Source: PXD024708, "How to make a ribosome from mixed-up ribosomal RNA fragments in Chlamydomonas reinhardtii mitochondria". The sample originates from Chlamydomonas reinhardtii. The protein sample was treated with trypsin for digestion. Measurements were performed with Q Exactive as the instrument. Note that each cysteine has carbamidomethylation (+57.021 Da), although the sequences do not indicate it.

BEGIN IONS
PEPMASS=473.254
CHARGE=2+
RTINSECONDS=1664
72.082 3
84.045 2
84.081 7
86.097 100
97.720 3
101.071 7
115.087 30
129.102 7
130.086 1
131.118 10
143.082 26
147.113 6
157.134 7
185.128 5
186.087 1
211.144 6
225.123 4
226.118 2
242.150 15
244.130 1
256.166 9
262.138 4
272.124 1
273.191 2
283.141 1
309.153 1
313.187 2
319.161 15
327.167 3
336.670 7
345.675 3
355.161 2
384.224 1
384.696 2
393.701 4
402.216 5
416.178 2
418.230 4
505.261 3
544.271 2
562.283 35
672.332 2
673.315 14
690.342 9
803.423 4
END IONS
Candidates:
* AALQGSVGDK	secure
Formula: C39H68N12O15; Calculated mass: 944.4927 Da; Share of listed intensity explained: 90%; Bond coverage: 8 of 9; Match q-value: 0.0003; Organism: Chlamydomonas reinhardtii; Precursor neutral mass: 944.493 Da
Peaks accounted for: imm(V) 72.082; imm(Q-17) 84.045; imm(K-17) 84.081; imm(L/I) 86.097; imm(Q) 101.071; a2 115.087; y1-18 129.102; y1-17 130.086; b2 143.082; y1 147.113; int. AL-28 157.134; int. AL 185.128; int. QG 186.087; int. LQ 242.150; y2-18 244.130; b3 256.166; y2 262.138; int. VGD 272.124; int. ALQ 313.187; y3 319.161; y7-18^2 336.670; y7^2 345.675; b4 384.224; y8-17^2 393.701; y8^2 402.216; y4 418.230; y5 505.261; y6-18 544.271; y6 562.283; y7-18 672.332; y7-17 673.315; y7 690.342; y8 803.423